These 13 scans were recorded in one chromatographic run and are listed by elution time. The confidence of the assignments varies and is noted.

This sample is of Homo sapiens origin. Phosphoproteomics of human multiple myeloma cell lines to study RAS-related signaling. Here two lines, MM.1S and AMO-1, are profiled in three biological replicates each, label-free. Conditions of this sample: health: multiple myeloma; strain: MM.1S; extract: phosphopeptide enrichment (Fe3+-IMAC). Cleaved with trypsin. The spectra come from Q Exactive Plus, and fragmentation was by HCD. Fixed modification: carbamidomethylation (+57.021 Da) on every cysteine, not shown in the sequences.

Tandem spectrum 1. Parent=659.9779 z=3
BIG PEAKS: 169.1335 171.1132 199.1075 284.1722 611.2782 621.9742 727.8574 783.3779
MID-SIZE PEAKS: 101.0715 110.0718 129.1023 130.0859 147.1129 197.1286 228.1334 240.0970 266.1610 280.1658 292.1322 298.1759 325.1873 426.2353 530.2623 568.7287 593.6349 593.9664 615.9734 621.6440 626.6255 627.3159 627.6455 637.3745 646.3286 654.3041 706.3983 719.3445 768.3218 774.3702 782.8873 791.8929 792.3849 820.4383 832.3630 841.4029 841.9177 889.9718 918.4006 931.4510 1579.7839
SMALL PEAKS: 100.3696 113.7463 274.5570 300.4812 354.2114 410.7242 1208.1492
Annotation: 101.0715 is imm. Q | 110.0718 is imm. H | 129.1023 is y1-H2O | 130.0859 is y1-NH3 | 147.1129 is y1 | 169.1335 is PV-CO internal | 171.1132 is a2 | 197.1286 is PV internal | 199.1075 is b2 | 228.1334 is VQ internal | 266.1610 is y2-H2O | 280.1658 is b3-H2O | 284.1722 is y2 | 298.1759 is b3 | 325.1873 is PVQ internal | 354.2114 is PQK internal | 410.7242 is y7-H3PO4++ | 426.2353 is b4 | 627.3159 is precursor-H3PO4+++ | 637.3745 is y5 | 646.3286 is y11-H3PO4++ | 654.3041 is precursor-NH3+++ | 706.3983 is y6-H3PO4 | 727.8574 is y12-H3PO4++ | 791.8929 is y13-H3PO4++ | 820.4383 is y7-H3PO4 | 832.3630 is y13-NH3++
Hits:
1. TPVQYSQQQNS[Phospho]PQKHK | very strong
Mods: phosphorylation on S11; Formula: C81H129N26O30P; Intensity explained: 60%

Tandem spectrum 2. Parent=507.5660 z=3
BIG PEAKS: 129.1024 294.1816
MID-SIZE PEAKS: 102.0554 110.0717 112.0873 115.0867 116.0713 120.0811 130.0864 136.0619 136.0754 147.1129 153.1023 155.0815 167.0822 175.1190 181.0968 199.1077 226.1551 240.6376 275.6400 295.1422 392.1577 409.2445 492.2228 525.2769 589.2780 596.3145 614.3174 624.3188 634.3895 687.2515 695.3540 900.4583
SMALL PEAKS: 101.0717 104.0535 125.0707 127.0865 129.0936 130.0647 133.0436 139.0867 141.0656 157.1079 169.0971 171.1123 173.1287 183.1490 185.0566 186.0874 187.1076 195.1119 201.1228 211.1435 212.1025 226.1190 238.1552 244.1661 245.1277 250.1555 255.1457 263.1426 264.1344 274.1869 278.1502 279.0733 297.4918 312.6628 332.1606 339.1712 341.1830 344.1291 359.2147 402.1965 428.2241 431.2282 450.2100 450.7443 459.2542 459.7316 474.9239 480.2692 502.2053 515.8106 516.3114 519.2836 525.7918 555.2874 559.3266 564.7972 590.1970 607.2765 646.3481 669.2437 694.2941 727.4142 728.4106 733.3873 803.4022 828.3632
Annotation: 104.0535 is imm. M | 112.0873 is imm. R-NH3 | 120.0811 is imm. F | 157.1079 is y1-H2O | 175.1190 is y1 | 226.1551 is b2 | 245.1277 is y2-NH3 | 295.1422 is y5-H3PO4++ | 332.1606 is PFS internal | 344.1291 is y5++ | 392.1577 is y3-NH3 | 431.2282 is PFSV internal | 492.2228 is y4-H3PO4 | 559.3266 is b5 | 589.2780 is y5-H3PO4 | 590.1970 is y4 | 646.3481 is b6 | 669.2437 is y5-H2O | 687.2515 is y5 | 733.3873 is b7
Hits:
1. KPFSVSSTPT[Phospho]M[Oxidation]SR | weak
2. KPFSVSSTPTM[Oxidation]S[Phospho]R | weak
The peaks do not settle the modification site.

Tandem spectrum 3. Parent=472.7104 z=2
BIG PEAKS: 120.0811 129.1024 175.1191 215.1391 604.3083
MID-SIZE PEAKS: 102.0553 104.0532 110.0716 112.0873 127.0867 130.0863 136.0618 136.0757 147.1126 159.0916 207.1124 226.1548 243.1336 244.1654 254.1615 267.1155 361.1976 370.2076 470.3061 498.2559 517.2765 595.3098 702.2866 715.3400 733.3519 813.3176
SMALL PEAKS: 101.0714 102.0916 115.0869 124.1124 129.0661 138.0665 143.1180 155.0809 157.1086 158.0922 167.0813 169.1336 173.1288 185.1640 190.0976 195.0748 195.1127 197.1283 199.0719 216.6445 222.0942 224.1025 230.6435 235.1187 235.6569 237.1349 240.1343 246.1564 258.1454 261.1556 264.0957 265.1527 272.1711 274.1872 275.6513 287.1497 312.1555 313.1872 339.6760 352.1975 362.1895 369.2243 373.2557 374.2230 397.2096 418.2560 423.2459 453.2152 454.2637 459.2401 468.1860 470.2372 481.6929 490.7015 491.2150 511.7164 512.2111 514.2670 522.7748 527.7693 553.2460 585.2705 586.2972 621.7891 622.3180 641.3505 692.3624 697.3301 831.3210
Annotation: 102.0553 is imm. E | 120.0811 is imm. F | 129.1024 is y1-H2O | 130.0863 is y1-NH3 | 147.1126 is y1 | 215.1391 is a2 | 226.1548 is y2-H2O | 243.1336 is b2 | 244.1654 is y2 | 312.1555 is b3-H2O | 313.1872 is y3-H3PO4 | 370.2076 is y4-H3PO4 | 468.1860 is y4 | 517.2765 is y5-H3PO4 | 604.3083 is y6-H3PO4 | 702.2866 is y6 | 733.3519 is y7-H3PO4 | 813.3176 is y7-H2O | 831.3210 is y7
Hits:
1. IESFGS[Phospho]PK | very strong
Mods: phosphorylation on S6; Formula: C39H62N9O16P; Intensity explained: 51%; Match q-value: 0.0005

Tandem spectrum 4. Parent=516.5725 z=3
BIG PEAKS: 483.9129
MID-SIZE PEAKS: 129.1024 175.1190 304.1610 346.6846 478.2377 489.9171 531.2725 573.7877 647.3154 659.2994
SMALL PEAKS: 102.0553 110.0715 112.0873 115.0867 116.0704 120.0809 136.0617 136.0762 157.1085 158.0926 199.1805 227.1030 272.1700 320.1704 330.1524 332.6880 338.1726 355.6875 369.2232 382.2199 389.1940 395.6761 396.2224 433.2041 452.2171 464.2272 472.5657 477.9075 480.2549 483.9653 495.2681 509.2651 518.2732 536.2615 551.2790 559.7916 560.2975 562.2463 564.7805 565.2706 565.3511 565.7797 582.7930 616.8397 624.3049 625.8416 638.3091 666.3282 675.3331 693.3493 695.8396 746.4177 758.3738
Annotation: 102.0553 is imm. E | 112.0873 is imm. R-NH3 | 120.0809 is imm. F | 136.0762 is imm. Y | 157.1085 is y1-H2O | 158.0926 is y1-NH3 | 175.1190 is y1 | 227.1030 is PE internal | 304.1610 is y2 | 320.1704 is b2 | 330.1524 is y5++ | 346.6846 is b5-H3PO4++ | 389.1940 is b3-H3PO4 | 395.6761 is b5++ | 396.2224 is b6-H3PO4++ | 433.2041 is y3 | 483.9129 is precursor-H3PO4+++ | 509.2651 is b8-H3PO4++ | 531.2725 is y8++ | 536.2615 is b4-H3PO4 | 562.2463 is y4 | 565.7797 is y9-H3PO4++ | 573.7877 is b9-H3PO4++ | 638.3091 is b10-H3PO4++ | 647.3154 is y10-H3PO4++ | 659.2994 is y5 | 758.3738 is y6
Hits:
1. RYS[Phospho]FRVPEEER | very strong
Mods: phosphorylation on S3; Formula: C64H99N20O23P; Intensity explained: 67%; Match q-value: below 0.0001

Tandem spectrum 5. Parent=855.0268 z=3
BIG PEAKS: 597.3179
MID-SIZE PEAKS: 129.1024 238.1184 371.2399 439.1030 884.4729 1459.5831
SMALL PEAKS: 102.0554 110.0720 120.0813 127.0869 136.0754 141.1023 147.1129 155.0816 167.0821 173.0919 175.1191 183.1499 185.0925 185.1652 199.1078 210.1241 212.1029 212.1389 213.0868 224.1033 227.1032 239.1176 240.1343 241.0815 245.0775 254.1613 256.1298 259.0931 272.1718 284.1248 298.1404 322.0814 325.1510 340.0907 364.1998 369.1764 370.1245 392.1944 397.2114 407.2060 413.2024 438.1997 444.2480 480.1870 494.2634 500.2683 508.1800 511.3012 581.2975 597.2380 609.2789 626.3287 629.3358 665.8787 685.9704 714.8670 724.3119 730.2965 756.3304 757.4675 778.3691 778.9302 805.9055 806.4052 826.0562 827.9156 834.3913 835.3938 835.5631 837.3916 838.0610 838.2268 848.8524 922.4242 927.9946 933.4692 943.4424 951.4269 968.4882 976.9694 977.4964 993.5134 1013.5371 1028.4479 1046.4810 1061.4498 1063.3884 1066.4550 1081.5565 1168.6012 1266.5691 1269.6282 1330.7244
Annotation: 102.0554 is imm. E | 155.0816 is b2-H2O | 173.0919 is b2 | 175.1191 is y1 | 284.1248 is APD internal | 322.0814 is b3-H2O | 340.0907 is b3 | 392.1944 is y7++ | 397.2114 is PLAD internal | 480.1870 is a5 | 494.2634 is PLADP internal | 500.2683 is y4 | 508.1800 is b5 | 597.3179 is y5 | 993.5134 is y9 | 1028.4479 is y18++
Hits:
1. ATS[Phospho]PAPDADSCCKEPLADPPPMR | strong
Mods: phosphorylation on S3; Formula: C102H164N29O40PS3; Intensity explained: 29%; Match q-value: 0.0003

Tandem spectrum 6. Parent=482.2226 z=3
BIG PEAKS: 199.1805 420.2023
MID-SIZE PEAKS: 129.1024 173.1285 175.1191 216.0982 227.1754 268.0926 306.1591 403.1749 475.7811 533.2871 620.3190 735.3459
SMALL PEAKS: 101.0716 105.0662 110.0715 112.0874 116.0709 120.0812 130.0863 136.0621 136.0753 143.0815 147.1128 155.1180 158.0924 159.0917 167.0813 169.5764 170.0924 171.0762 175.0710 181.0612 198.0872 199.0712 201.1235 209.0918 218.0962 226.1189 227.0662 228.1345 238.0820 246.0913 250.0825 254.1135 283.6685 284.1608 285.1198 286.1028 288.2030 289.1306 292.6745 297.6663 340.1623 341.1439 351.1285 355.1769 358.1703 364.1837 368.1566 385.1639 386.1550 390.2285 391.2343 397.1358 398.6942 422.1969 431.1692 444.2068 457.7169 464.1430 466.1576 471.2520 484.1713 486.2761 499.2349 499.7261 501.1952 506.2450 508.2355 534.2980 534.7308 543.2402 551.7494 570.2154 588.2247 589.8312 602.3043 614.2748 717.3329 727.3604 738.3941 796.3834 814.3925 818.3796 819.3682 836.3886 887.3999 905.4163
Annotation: 101.0716 is imm. Q | 112.0874 is imm. R-NH3 | 158.0924 is y1-NH3 | 173.1285 is LS-CO internal | 175.1191 is y1 | 198.0872 is SQ-H2O internal | 199.1805 is a2 | 201.1235 is LS internal | 216.0982 is SQ internal | 218.0962 is NM-CO internal | 227.1754 is b2 | 228.1345 is LN internal | 246.0913 is NM internal | 289.1306 is y2-NH3 | 306.1591 is y2 | 403.1749 is y3-NH3 | 420.2023 is y3 | 533.2871 is y4 | 602.3043 is y5-H2O | 620.3190 is y5 | 717.3329 is y6-H2O | 727.3604 is b7-H3PO4 | 735.3459 is y6 | 814.3925 is b8-H3PO4 | 818.3796 is y7-H2O | 819.3682 is y7-NH3 | 836.3886 is y7 | 905.4163 is y8-H3PO4
Hits:
1. ILSQS[Phospho]TDSLNMR | weak
2. ILS[Phospho]QSTDSLNMR | weak
The peaks do not settle the modification site.

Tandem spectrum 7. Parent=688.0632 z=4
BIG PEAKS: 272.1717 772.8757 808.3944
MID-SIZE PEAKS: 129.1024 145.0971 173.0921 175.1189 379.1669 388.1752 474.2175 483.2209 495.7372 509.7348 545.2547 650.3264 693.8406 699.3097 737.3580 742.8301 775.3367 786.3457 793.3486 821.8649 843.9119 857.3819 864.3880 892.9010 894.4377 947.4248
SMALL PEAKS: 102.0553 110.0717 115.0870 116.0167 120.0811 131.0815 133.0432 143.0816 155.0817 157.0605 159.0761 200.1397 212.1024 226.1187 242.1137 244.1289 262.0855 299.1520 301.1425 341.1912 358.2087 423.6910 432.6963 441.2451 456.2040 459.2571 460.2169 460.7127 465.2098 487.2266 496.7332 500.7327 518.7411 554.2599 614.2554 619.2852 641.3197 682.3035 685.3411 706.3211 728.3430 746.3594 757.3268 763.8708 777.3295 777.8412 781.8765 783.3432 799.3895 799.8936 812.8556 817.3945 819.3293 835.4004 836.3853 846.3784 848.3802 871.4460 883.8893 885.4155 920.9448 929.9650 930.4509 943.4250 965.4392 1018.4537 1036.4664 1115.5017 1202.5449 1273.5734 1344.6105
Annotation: 102.0553 is imm. E | 115.0870 is AA-CO internal | 131.0815 is AS-CO internal | 133.0432 is imm. C(cam) | 143.0816 is AA internal | 145.0971 is AT-CO internal | 155.0817 is AT-H2O internal | 159.0761 is AS internal | 173.0921 is AT internal | 175.1189 is y1 | 200.1397 is b2 | 226.1187 is ATA-H2O internal | 244.1289 is ATA internal | 262.0855 is TC internal | 272.1717 is y2 | 301.1425 is b6-H2O++ | 341.1912 is y3-H3PO4 | 358.2087 is b4 | 388.1752 is b8-H2O++ | 423.6910 is b9-H2O++ | 432.6963 is b9++ | 441.2451 is b5-H2O | 459.2571 is b5 | 474.2175 is b10-H2O++ | 483.2209 is b10++ | 509.7348 is b11-H2O++ | 518.7411 is b11++ | 545.2547 is b12-H2O++ | 554.2599 is b12++ | 614.2554 is y9++ | 619.2852 is b6 | 650.3264 is y11-H3PO4++ | 682.3035 is y5 | 693.8406 is y12-H3PO4++ | 699.3097 is y11++ | 706.3211 is b7 | 737.3580 is y13-H3PO4++ | 742.8301 is y12++ | 772.8757 is y14-H3PO4++ | 775.3367 is b8-H2O | 777.3295 is y13-H2O++ | 777.8412 is y13-NH3++ | 783.3432 is y6 | 786.3457 is y13++ | 793.3486 is b8 | 808.3944 is y15-H3PO4++ | 812.8556 is y14-H2O++ | 821.8649 is y14++ | 843.9119 is y16-H3PO4++ | 846.3784 is b9-H2O | 848.3802 is y15-H2O++ | 857.3819 is y15++ | 864.3880 is b9 | 871.4460 is y7-H3PO4 | 883.8893 is y16-H2O++ | 892.9010 is y16++ | 894.4377 is y17-H3PO4++ | 929.9650 is y18-H3PO4++ | 943.4250 is y17++ | 947.4248 is b10-H2O | 965.4392 is b10 | 1018.4537 is b11-H2O | 1036.4664 is b11
Hits:
1. KASATCSSATAAASSGLEEWTSRS[Phospho]PR | strong
Mods: phosphorylation on S24; Formula: C108H178N35O45PS; Intensity explained: 79%

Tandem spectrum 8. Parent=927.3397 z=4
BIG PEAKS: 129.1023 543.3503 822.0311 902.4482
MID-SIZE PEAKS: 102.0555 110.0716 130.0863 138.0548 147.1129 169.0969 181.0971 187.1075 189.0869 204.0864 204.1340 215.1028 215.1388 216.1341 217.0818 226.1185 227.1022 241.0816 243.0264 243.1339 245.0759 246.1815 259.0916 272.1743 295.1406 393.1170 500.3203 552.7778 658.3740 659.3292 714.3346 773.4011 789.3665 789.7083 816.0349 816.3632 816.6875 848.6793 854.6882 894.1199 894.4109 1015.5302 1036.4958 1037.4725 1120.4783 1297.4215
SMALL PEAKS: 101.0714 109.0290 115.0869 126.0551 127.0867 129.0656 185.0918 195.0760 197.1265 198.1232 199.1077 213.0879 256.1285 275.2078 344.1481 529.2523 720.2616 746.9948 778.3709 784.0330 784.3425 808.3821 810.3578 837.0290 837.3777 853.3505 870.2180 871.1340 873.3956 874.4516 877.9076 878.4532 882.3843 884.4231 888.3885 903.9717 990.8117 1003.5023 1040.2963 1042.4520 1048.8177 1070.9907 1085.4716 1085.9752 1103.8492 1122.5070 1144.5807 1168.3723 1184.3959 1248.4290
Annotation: 101.0714 is imm. Q | 102.0555 is imm. E | 110.0716 is imm. H | 129.1023 is y1-H2O | 130.0863 is y1-NH3 | 147.1129 is y1 | 187.1075 is a2 | 215.1028 is b2 | 215.1388 is y4-NH3++ | 246.1815 is y2 | 344.1481 is b3 | 543.3503 is y5 | 658.3740 is y6 | 773.4011 is y7 | 902.4482 is y8 | 1015.5302 is y9 | 1103.8492 is b18-H3PO4++ | 1144.5807 is y10 | 1168.3723 is b19-H3PO4++ | 1297.4215 is b21-H3PO4++
Hits:
1. VDEEDS[Phospho]DEESHHDEM[Oxidation]S[Phospho]EQEEELEDDPTVVK | very weak
2. VDEEDS[Phospho]DEES[Phospho]HHDEM[Oxidation]SEQEEELEDDPTVVK | very weak
3. VDEEDSDEES[Phospho]HHDEM[Oxidation]S[Phospho]EQEEELEDDPTVVK | very weak
The peaks do not settle the modification site.

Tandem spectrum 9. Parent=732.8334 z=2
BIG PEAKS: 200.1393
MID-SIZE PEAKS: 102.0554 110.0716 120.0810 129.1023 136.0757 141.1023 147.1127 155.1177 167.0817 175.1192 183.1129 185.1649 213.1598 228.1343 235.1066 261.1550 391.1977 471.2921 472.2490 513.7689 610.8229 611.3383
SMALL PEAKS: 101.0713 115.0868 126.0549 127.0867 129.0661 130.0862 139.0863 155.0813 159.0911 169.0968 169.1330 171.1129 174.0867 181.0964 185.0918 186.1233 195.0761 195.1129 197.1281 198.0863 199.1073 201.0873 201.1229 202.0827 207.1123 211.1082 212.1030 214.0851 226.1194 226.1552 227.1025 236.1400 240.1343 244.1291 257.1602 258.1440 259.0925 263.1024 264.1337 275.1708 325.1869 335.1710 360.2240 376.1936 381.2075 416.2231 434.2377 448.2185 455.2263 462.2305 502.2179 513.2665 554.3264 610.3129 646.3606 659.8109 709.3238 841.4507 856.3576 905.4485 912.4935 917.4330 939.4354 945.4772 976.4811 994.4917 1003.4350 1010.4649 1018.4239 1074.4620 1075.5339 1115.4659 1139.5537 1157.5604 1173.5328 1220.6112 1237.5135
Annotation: 101.0713 is imm. Q | 120.0810 is imm. F | 129.1023 is y1-H2O | 130.0862 is y1-NH3 | 136.0757 is imm. Y | 147.1127 is y1 | 200.1393 is a2 | 211.1082 is b2-NH3 | 228.1343 is b2 | 257.1602 is y2-H2O | 258.1440 is y2-NH3 | 275.1708 is y2 | 325.1869 is PVQ internal | 391.1977 is b3 | 434.2377 is a4 | 462.2305 is b4 | 471.2921 is y4 | 502.2179 is y8++ | 554.3264 is y5-H3PO4 | 709.3238 is y6 | 856.3576 is y7 | 905.4485 is y8-H3PO4 | 939.4354 is y8-CH4SO | 976.4811 is y9-H3PO4 | 1003.4350 is y8 | 1010.4649 is y9-CH4SO | 1074.4620 is y9 | 1139.5537 is y10-H3PO4 | 1173.5328 is y10-CH4SO | 1237.5135 is y10
Hits:
1. NIYAFM[Oxidation]GT[Phospho]PVQK | very strong
Mods: oxidation on M6 and phosphorylation on T8; Formula: C63H98N15O21PS; Intensity explained: 45%; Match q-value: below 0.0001

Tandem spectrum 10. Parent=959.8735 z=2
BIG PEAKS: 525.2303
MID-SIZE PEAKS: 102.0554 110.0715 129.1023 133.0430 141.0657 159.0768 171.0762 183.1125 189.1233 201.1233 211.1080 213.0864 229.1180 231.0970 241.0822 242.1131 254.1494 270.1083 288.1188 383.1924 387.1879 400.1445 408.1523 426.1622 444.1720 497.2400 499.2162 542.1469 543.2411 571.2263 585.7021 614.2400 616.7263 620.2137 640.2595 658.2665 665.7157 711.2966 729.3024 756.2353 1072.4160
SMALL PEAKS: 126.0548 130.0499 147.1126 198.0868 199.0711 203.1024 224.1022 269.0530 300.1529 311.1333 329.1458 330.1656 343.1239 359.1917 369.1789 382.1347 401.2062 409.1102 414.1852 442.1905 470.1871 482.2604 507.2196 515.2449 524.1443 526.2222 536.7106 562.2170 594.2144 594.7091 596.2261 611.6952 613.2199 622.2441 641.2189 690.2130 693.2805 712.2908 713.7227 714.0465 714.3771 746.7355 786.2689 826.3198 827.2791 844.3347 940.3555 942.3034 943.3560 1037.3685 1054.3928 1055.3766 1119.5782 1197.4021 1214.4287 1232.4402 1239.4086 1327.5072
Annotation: 102.0554 is imm. E | 133.0430 is imm. C(cam) | 171.0762 is b2-H3PO4 | 189.1233 is y2 | 242.1131 is b3-H3PO4 | 269.0530 is b2 | 270.1083 is GTE-H2O internal | 288.1188 is GTE internal | 300.1529 is y3-H2O | 329.1458 is b4-H3PO4 | 330.1656 is TEV internal | 387.1879 is GTEV internal | 401.2062 is y4-H2O | 409.1102 is b4-H2O | 444.1720 is b5-H3PO4 | 524.1443 is b5-H2O | 542.1469 is b5 | 543.2411 is b6-H3PO4 | 613.2199 is a6 | 641.2189 is b6 | 658.2665 is b7-H3PO4 | 729.3024 is b8-H3PO4 | 756.2353 is b7 | 827.2791 is b8 | 844.3347 is b9-H3PO4 | 942.3034 is b9 | 1072.4160 is b11-H3PO4 | 1232.4402 is b12-H3PO4
Hits:
1. TS[Phospho]ASDVDADNNCLGTEVA | moderate
2. T[Phospho]SASDVDADNNCLGTEVA | very weak
The peaks do not settle the modification site.

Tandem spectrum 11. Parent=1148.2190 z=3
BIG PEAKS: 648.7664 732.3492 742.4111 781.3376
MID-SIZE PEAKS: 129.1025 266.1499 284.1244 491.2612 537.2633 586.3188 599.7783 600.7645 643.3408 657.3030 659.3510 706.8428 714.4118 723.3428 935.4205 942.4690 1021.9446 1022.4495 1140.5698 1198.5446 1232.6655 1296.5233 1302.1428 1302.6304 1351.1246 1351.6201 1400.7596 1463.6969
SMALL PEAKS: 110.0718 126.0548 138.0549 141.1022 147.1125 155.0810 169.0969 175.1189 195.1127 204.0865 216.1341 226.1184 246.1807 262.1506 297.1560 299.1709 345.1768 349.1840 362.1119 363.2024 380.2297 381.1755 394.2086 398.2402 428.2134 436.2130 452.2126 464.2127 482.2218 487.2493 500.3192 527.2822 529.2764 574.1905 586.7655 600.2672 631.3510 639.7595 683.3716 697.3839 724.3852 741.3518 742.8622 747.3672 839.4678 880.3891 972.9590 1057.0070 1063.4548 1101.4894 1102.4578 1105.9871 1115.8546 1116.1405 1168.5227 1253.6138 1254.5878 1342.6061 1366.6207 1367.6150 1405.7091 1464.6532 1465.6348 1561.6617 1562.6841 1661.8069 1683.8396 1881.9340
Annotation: 141.1022 is PA-CO internal | 155.0810 is PG internal | 169.0969 is PA internal | 175.1189 is y1 | 195.1127 is PP internal | 216.1341 is b2 | 226.1184 is QP internal | 262.1506 is y2 | 266.1499 is PPA internal | 284.1244 is PGE internal | 297.1560 is PAQ internal | 299.1709 is AAVG internal | 345.1768 is b3 | 349.1840 is y3 | 362.1119 is PPS[Phospho] internal | 363.2024 is PPPA internal | 381.1755 is PGEP internal | 394.2086 is PPAQ internal | 436.2130 is y4 | 452.2126 is PAPGE internal | 482.2218 is PGEPT internal | 487.2493 is b5 | 491.2612 is PPPAQ internal | 537.2633 is y5 | 574.1905 is PPS[Phospho]PD internal | 586.3188 is b6 | 599.7783 is y11-H3PO4++ | 639.7595 is y11-H2O++ | 643.3408 is b7 | 648.7664 is y11++ | 714.4118 is a8 | 723.3428 is y6 | 732.3492 is y14-H3PO4++ | 742.4111 is b8 | 781.3376 is y14++ | 839.4678 is b9 | 880.3891 is y16++ | 935.4205 is y8 | 972.9590 is y19-H3PO4++ | 1021.9446 is y19++ | 1022.4495 is y19++ M+1 | 1057.0070 is y21-H3PO4++ | 1101.4894 is y10-H3PO4 | 1105.9871 is y21++ | 1198.5446 is y11-H3PO4 | 1232.6655 is b13 | 1253.6138 is y25-H3PO4++ | 1296.5233 is y11 | 1302.1428 is y26-H3PO4++ | 1342.6061 is y26-NH3++ | 1351.1246 is y26++ | 1351.6201 is y26++ M+1 | 1400.7596 is b15 | 1463.6969 is y14-H3PO4 | 1561.6617 is y14 | 1661.8069 is y16-H3PO4
Hits:
1. SKEAAVGVPPPAQPAPGEPTPPAPPS[Phospho]PDWTSSSR | very strong
Mods: phosphorylation on S26; Formula: C149H229N40O52P; Intensity explained: 71%; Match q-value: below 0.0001

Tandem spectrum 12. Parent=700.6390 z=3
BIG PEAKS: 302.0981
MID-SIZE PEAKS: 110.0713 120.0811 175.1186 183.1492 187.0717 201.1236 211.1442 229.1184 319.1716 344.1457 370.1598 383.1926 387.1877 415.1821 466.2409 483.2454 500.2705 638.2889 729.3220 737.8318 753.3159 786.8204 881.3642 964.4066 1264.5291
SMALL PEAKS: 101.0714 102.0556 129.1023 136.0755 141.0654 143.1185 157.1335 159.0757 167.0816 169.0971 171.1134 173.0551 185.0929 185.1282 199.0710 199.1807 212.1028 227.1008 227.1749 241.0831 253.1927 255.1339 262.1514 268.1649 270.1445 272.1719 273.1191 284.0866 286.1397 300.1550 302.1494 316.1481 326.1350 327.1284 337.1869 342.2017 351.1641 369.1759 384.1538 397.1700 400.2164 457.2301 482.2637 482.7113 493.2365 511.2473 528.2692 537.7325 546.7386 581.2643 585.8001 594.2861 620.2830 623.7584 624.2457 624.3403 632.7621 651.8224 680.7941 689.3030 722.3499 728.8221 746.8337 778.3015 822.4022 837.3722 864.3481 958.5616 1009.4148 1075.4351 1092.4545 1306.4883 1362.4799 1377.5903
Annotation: 101.0714 is imm. Q | 120.0811 is imm. F | 143.1185 is LG-CO internal | 159.0757 is a2 | 171.1134 is LG internal | 173.0551 is GD internal | 175.1186 is y1 | 183.1492 is LP-CO internal | 187.0717 is b2 | 199.1807 is LL-CO internal | 201.1236 is DL-CO internal | 211.1442 is LP internal | 227.1749 is LL internal | 229.1184 is DL internal | 262.1514 is y2 | 268.1649 is PLG internal | 284.0866 is b3-H2O | 286.1397 is LGD internal | 302.0981 is b3 | 302.1494 is y3-NH3 | 319.1716 is y3 | 342.2017 is DLL internal | 344.1457 is DDL internal | 383.1926 is PLGD internal | 387.1877 is a4 | 397.1700 is b4-H2O | 415.1821 is b4 | 457.2301 is DDLL internal | 466.2409 is y4 | 482.7113 is y9-H3PO4++ | 500.2705 is a5 | 511.2473 is PLGDQ internal | 528.2692 is b5 | 546.7386 is y10-H3PO4++ | 581.2643 is y5 | 620.2830 is y6-H2O | 632.7621 is y12-H3PO4++ | 638.2889 is y6 | 689.3030 is y13-H3PO4++ | 737.8318 is y14-H3PO4++ | 753.3159 is y7 | 778.3015 is y14-NH3++ | 786.8204 is y14++ | 864.3481 is y8-NH3 | 881.3642 is y8 | 964.4066 is y9-H3PO4 | 1264.5291 is y12-H3PO4 | 1362.4799 is y12 | 1377.5903 is y13-H3PO4
Hits:
1. ADDLLPLGDQT[Phospho]QDGDFGSR | very strong
Mods: phosphorylation on T11; Formula: C84H131N24O37P; Intensity explained: 77%; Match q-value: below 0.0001

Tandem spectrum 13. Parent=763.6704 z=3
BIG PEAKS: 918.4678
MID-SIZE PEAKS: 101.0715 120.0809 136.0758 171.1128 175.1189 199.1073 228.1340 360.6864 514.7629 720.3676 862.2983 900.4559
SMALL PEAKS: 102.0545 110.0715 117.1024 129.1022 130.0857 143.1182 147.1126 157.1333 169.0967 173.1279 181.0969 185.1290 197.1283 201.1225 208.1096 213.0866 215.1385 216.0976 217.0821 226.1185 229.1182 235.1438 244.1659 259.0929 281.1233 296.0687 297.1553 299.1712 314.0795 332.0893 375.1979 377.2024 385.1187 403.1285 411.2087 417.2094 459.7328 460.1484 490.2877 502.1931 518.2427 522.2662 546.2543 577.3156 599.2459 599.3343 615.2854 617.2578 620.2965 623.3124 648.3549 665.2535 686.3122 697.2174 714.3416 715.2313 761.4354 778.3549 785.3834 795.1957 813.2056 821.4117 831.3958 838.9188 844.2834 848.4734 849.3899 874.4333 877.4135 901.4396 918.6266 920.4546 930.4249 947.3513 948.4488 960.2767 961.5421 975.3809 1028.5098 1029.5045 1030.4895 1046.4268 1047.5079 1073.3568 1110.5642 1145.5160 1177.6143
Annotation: 101.0715 is imm. Q | 102.0545 is imm. E | 120.0809 is imm. F | 136.0758 is imm. Y | 143.1182 is AV-CO internal | 157.1333 is LA-CO internal | 171.1128 is AV internal | 175.1189 is y1 | 181.0969 is PT-H2O internal | 185.1290 is LA internal | 199.1073 is PT internal | 217.0821 is SE internal | 226.1185 is QP internal | 228.1340 is VQ internal | 235.1438 is a2 | 299.1712 is AVQ internal | 360.6864 is y6++ | 375.1979 is y3 | 411.2087 is y7++ | 417.2094 is PTFA internal | 459.7328 is y8++ | 514.7629 is y9-H2O++ | 522.2662 is y4 | 546.2543 is PTFAE internal | 623.3124 is y5 | 715.2313 is b6-H3PO4 | 720.3676 is y6 | 795.1957 is b6-H2O | 813.2056 is b6 | 821.4117 is y7 | 862.2983 is b7-H3PO4 | 900.4559 is y8-H2O | 901.4396 is y8-NH3 | 918.4678 is y8 | 930.4249 is y16++ | 960.2767 is b7 | 975.3809 is b8-H3PO4 | 1028.5098 is y9-H2O | 1029.5045 is y9-NH3 | 1046.4268 is b9-H3PO4 | 1073.3568 is b8
Hits:
1. VYS[Phospho]S[Phospho]SEFLAVQPTPTFAER | very weak
2. VYS[Phospho]SS[Phospho]EFLAVQPTPTFAER | very weak
3. VY[Phospho]SS[Phospho]SEFLAVQPTPTFAER | very weak
4. VYSS[Phospho]S[Phospho]EFLAVQPTPTFAER | very weak
The peaks do not settle the modification site.